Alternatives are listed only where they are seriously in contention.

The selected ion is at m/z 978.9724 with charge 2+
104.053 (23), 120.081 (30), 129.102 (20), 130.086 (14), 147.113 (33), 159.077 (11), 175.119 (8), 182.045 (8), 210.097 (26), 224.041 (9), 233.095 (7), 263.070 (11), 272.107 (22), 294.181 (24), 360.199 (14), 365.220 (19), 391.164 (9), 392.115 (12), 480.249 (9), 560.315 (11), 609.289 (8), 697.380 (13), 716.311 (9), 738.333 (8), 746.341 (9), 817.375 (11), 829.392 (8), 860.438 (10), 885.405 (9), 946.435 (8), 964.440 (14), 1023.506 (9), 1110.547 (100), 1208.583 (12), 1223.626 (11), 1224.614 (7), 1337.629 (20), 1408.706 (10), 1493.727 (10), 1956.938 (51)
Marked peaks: imm M 104.053; imm F 120.081; y1-H2O+ 129.102; y1-NH3+ 130.086; y1+ 147.113; b2+ 159.077; int MT 233.095; b3-H2O+ 272.107; y2+ 294.181; y3+ 365.220; b4+ 391.164; y4+ 480.249; y5+ 609.289; b8-H2O+ 716.311; y6+ 738.333; int PKFEED 746.341; b9-H2O+ 829.392; y7+ 885.405; y9+ 1110.547; y10+ 1223.626; y12+ 1408.706; precursor+ 1956.938
Assignment: ASMTGTGQLPKFEEDAFK [99%]
PTMs: none; Formula: C86H133N21O29S; Monoisotopic mass: 1955.9299 Da; Mass error: +0.2 ppm; Share of listed intensity explained: 68%; Bond coverage: 12 of 17; Protein match: Serine--tRNA ligase (serS, P37464); Organism: Bacillus subtilis; Order not shown by the fragments: A1-S2, M3-T4, G5-T6, G7-Q8, P10-K11

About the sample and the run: The analysed material came from Bacillus subtilis subsp. subtilis str. 168. The sample: strain: 168. Digestion protease: trypsin. Acquired on Q Exactive.